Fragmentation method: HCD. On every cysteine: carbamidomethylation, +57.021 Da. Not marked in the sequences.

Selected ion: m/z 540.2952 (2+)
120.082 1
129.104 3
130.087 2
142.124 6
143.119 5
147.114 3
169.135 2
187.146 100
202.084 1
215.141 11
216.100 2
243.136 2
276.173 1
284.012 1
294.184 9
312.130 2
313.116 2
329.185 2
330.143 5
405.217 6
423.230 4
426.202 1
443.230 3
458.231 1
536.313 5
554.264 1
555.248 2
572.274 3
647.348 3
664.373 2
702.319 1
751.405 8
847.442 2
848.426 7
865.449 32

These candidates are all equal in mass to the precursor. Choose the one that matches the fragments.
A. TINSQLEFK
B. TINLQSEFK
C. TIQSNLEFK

The answer is A.

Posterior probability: 0.99
Explained peaks: y1+ (147.114), y2+ (294.184), y3+ (423.230), y4+ (536.313), y5+ (664.373), y6+ (751.405), y7+ (865.449), b2+ (215.141), b3+ (329.185), y1-H2O+ (129.104), y1-NH3+ (130.087), y2-H2O+ (276.173), y3-H2O+ (405.217), y5-NH3+ (647.348), y7-H2O+ (847.442), y7-NH3+ (848.426), a2+ (187.146), internal NS (202.084), internal SQ (216.100), internal LE (243.136), internal NSQ-H2O (312.130), internal NSQ (330.143), internal INSQ (443.230), internal SQLE (458.231), Imm-F (120.082)